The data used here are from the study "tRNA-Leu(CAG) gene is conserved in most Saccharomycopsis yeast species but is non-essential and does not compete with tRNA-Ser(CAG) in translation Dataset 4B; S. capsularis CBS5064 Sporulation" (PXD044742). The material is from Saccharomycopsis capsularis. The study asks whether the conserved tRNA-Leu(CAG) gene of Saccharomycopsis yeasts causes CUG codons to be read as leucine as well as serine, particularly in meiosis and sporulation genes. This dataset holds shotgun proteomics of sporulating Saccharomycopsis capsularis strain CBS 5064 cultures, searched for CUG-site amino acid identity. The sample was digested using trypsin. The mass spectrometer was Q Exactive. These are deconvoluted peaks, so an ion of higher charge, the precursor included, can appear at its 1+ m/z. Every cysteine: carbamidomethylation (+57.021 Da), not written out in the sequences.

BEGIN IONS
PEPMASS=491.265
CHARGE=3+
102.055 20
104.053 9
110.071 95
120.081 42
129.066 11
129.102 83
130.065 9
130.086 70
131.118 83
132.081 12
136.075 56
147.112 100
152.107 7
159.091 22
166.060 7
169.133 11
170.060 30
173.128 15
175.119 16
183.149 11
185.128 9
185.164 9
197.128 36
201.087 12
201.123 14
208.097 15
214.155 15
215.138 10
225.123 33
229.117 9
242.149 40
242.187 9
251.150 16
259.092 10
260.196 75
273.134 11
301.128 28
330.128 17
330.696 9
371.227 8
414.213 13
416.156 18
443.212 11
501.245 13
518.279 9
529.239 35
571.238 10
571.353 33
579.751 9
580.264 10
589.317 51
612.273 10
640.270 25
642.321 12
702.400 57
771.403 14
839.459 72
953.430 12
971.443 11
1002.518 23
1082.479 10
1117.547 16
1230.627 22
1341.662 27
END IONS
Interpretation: LQLDYHIAEEIK
Estimated confidence: 0.99
Monoisotopic mass: 1470.7718 Da
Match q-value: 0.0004
Precursor neutral mass: 1470.773 Da
Assignments:
  147.112 y1
  110.071 imm H
  129.102 y1-H2O
  260.196 y2
  839.459 y7
  130.086 y1-NH3
  702.400 y6
  136.075 imm Y
  589.317 y5
  242.149 b2
  529.239 int. LDYH
  225.123 b2-NH3
  301.128 int. YH
  1341.662 y11-NH3
  1002.518 y8
  1230.627 y10
  102.055 imm E
  416.156 int. DYH
  330.128 int. AEE
  251.150 int. HI
  1117.547 y9
  214.155 a2
  201.123 int. LD-CO
  414.213 int. YHI
  201.087 int. AE
  273.134 int. YH-CO
  443.212 int. IAEE
  259.092 int. EE
  229.117 int. LD
  242.187 y2-H2O
  518.279 y4
  185.128 int. IA
  371.227 y3-H2O